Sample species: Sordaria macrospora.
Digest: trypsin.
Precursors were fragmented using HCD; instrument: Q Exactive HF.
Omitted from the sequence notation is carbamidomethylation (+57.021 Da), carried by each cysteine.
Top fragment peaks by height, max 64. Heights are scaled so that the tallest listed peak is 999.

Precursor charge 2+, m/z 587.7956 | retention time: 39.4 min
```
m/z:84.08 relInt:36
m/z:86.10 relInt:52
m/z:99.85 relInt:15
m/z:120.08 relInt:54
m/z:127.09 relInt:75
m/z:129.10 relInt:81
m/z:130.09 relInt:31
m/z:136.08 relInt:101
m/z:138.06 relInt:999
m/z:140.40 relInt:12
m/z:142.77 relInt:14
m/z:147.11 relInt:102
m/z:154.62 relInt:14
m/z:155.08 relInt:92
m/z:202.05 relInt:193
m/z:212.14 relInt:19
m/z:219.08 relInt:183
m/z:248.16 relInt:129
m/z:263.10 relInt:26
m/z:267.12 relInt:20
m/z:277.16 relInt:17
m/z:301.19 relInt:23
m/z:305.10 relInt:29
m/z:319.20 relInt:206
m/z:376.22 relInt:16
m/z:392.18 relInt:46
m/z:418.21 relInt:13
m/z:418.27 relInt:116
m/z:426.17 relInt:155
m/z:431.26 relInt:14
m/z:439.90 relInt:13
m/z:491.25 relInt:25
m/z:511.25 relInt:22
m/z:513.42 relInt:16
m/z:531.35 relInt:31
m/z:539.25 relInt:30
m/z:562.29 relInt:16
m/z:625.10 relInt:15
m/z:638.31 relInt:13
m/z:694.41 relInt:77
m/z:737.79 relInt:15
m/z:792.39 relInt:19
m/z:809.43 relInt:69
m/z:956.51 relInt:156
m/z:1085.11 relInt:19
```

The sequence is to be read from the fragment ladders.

Precursor at m/z 587.7956 and 2+, hence neutral mass 1173.577 Da.

The y-ion series, read from the C-terminus, with a start of 19.018 (water plus a proton):
y1 147.11: +128.09 = K
y2 248.16: +101.05 = T
y3 319.20: +71.04 = A
y4 418.27: +99.07 = V
y5 531.35: +113.08 = L/I
y6 694.41: +163.06 = Y
y7 809.43: +115.02 = D
y8 956.51: +147.08 = F
From the final y ion to the full peptide (MH+): 218.07 = a gap (could be A + M(+15.99), or M + S, in either order)

The steps fix [218.07 Da]FDYLVATK, where a mass stands for residues that they leave open. Read L as L or I.

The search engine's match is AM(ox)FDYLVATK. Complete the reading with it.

- AM(ox): calculated 218.073, observed 218.07
Calculated mass 1173.574 Da; observed 1173.577 Da.

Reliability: 0.99
Ions assigned: 319.20 -> y3, 219.08 -> b2, 956.51 -> y8, 426.17 -> internal-FDY, 248.16 -> y2, 418.27 -> y4, 147.11 -> y1, 136.08 -> Y immonium, 155.08 -> b2-64, 129.10 -> y1-18, 694.41 -> y6, 809.43 -> y7, 120.08 -> F immonium, 86.10 -> L/I immonium, 84.08 -> K-17 immonium, 531.35 -> y5, 130.09 -> y1-17, 539.25 -> internal-FDYL, 491.25 -> internal-DYLV, 301.19 -> y3-18, 792.39 -> b7-64, 376.22 -> internal-YLV